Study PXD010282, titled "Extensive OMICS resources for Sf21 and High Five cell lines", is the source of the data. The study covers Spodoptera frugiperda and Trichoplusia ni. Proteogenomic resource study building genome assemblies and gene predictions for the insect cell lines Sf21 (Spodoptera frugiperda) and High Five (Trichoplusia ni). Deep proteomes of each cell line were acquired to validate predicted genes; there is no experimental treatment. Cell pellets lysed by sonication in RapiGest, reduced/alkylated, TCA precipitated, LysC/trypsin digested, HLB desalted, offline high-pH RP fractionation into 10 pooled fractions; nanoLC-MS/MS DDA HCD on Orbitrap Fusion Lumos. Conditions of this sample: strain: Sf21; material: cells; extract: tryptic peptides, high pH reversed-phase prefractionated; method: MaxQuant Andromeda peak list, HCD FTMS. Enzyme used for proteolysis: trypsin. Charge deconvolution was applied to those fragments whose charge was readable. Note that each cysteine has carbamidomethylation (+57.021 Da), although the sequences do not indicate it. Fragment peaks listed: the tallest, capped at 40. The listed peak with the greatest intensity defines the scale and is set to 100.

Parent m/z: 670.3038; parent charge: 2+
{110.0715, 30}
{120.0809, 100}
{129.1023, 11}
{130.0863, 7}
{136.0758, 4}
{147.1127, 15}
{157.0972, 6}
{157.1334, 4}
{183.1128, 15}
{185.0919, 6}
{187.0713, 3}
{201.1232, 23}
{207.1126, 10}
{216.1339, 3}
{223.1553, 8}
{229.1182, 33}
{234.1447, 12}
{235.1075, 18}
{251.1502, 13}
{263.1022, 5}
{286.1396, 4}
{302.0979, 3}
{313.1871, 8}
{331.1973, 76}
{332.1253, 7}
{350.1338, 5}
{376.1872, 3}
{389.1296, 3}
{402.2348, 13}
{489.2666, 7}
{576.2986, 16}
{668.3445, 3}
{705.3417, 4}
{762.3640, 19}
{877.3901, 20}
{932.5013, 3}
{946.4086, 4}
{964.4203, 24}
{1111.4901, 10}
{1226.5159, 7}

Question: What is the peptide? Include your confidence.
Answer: LDFSDGESSAPSK
Probability: 99%
Close rivals: none found

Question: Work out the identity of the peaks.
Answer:
m/z 120.08: immonium F
m/z 129.10: y1-H2O+
m/z 130.09: y1-NH3+
m/z 147.11: y1+
m/z 157.10: internal-PS-CO
m/z 185.09: internal-PS
m/z 187.07: internal-GE
m/z 201.12: a2+
m/z 207.11: internal-FS-CO
m/z 216.13: y2-H2O+
m/z 229.12: b2+
m/z 234.14: y2+
m/z 235.11: internal-FS
m/z 263.10: internal-DF
m/z 302.10: internal-DGE
m/z 313.19: y3-H2O+
m/z 331.20: y3+
m/z 332.13: internal-DFS-H2O
m/z 350.13: internal-DFS
m/z 376.19: b3+
m/z 389.13: internal-SDGE
m/z 402.23: y4+
m/z 489.27: y5+
m/z 576.30: y6+
m/z 705.34: y7+
m/z 762.36: y8+
m/z 877.39: y9+
m/z 946.41: y10-H2O+
m/z 964.42: y10+
m/z 1111.49: y11+
m/z 1226.52: y12+